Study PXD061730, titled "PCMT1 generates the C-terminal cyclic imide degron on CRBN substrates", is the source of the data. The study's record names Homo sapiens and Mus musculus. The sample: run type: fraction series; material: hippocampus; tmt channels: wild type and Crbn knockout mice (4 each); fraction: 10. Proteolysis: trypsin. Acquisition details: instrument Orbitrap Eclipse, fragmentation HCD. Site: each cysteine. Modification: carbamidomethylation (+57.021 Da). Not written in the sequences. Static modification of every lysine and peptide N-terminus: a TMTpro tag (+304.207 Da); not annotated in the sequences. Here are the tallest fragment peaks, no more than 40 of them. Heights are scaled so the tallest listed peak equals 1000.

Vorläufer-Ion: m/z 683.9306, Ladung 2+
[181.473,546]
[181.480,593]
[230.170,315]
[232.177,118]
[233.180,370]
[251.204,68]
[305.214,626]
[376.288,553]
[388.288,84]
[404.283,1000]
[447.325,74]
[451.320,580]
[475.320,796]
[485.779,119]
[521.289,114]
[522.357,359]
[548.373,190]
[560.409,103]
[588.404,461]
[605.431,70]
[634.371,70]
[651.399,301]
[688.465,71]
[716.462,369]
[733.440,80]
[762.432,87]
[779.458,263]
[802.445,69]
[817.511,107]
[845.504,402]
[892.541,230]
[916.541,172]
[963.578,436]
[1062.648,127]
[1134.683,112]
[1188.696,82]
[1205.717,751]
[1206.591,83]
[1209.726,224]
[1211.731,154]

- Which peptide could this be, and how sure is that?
  * VALQEAK - 99%

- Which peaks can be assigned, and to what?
  404.28 b1, 475.32 b2, 305.21 cleaved tag, 451.32 y1, 376.29 a1, 588.40 b3, 963.58 y6, 845.50 b5, 716.46 b4, 522.36 y2, 651.40 y3, 779.46 y4, 892.54 y5, 916.54 b6, 817.51 a5, 560.41 a3, 762.43 y4-NH3, 447.33 a2, 688.47 a4, 634.37 y3-NH3